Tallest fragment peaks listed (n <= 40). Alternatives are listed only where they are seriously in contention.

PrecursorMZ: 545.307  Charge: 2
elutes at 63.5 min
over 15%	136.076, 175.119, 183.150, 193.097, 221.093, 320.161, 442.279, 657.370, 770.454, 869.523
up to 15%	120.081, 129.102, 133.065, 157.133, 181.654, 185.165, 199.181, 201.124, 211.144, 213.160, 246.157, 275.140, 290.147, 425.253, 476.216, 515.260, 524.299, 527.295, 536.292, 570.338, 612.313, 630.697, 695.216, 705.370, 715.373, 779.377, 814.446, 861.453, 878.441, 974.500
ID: GYVLSQPGLR
Estimated confidence: 0.99
Mods: none
Formula: C49H80N14O14
Matched intensity: 71%
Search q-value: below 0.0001
Species: Mycobacterium tuberculosis
Measured neutral mass: 1088.599 Da
Order taken from the database: G1-Y2, P7-L9
Peaks accounted for: Y immonium at 136.076, y1 at 175.119, internal VL-CO at 185.165, a2 at 193.097, internal LS at 201.124, internal VL at 213.160, b2 at 221.093, b3 at 320.161, y4-NH3 at 425.253, y4 at 442.279, y5 at 570.338, y6 at 657.370, y7 at 770.454, y8 at 869.523

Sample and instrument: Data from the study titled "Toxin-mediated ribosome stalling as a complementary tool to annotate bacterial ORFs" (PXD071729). The sample comes from Mycobacterium tuberculosis H37Rv. Proteins were proteolysed with trypsin. Note that the instrument was Orbitrap Eclipse.